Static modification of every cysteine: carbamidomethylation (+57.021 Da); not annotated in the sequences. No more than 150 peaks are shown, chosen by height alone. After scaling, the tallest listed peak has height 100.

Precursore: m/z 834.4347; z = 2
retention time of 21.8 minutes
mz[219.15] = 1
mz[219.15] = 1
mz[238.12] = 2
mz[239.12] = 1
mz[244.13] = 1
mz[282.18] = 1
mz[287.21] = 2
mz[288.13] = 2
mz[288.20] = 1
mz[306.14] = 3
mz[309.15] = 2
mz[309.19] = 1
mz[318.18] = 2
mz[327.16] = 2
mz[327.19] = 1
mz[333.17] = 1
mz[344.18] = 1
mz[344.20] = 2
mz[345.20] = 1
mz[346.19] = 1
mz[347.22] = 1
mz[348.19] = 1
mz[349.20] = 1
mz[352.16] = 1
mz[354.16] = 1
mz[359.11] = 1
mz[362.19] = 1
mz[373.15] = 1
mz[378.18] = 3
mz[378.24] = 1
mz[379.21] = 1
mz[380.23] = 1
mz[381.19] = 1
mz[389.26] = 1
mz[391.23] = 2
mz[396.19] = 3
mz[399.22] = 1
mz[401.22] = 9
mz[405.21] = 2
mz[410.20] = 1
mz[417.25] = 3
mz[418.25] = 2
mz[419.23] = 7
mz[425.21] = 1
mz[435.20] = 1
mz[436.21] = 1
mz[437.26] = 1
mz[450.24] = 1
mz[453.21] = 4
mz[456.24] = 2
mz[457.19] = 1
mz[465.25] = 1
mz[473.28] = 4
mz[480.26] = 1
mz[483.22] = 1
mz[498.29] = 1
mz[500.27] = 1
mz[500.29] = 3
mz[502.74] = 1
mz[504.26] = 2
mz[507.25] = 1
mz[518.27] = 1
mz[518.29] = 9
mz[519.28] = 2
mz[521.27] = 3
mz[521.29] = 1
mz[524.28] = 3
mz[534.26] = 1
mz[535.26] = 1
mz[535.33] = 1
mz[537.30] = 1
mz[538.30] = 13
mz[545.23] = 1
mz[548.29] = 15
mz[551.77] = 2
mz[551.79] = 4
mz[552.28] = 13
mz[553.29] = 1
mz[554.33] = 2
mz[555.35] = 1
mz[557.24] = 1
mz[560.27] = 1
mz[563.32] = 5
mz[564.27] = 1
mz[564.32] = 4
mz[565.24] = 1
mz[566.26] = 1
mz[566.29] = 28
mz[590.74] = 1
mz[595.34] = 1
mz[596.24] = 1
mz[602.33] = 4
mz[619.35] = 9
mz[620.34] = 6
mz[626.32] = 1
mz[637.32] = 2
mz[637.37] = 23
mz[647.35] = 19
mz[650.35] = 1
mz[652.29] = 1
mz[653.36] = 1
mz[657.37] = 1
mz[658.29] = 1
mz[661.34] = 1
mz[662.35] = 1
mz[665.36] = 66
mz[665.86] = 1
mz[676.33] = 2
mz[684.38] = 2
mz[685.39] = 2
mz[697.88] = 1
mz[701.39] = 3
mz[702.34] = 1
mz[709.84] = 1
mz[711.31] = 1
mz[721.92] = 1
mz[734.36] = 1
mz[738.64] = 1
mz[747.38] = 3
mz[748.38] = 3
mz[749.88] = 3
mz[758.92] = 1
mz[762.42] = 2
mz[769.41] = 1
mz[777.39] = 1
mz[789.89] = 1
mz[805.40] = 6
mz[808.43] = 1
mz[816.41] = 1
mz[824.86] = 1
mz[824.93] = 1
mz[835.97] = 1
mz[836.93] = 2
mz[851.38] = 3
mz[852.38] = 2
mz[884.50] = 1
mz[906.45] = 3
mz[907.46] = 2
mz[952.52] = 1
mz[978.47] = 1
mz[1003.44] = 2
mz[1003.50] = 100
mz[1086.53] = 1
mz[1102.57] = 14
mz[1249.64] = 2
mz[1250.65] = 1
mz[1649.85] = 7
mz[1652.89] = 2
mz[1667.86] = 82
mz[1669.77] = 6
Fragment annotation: 417.25 y3 | 518.29 y4 | 619.35 y5 | 805.40 y7 | 906.45 y8 | 1003.50 y9 | 1102.57 y10 | 551.79 y10^2 | 1249.64 y11 | 318.18 b3 | 419.23 b4 | 566.29 b5 | 665.36 b6 | 762.42 b7 | 500.29 y4-H2O | 401.22 b4-H2O | 548.29 b5-H2O | 647.35 b6-H2O | 391.23 a4 | 538.30 a5 | 637.37 a6 | 1667.86 p | 306.14 internal GFT | 344.18 internal TLE | 344.20 internal FVP | 348.19 internal TFV | 378.18 internal FTF-H2O | 396.19 internal FTF | 453.21 internal GFTF | 418.25 y3 M+1 | 907.46 y8 M+1 | 1250.65 y11 M+1
Best hit: LGFTFVPTGETTLER, probability 0.99
Mods: none; Formula: C76H118N18O24; Theoretical neutral mass: 1666.8566 Da; Intensity explained: 70%; Bonds covered: 9 of 14; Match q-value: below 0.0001; Protein's organism: Akkermansia muciniphila; Precursor neutral mass: 1666.855 Da

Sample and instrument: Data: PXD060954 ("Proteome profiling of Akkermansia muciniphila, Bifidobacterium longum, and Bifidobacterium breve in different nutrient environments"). The sample was sourced from Akkermansia muciniphila ATCC BAA-835. Experimental condition: strain: ATCC BAA-835; treatment: monoculture; medium: BHI base medium; material: cell pellet; time: 24 h. The peptides come from proteins digested with trypsin. Measured on timsTOF Pro.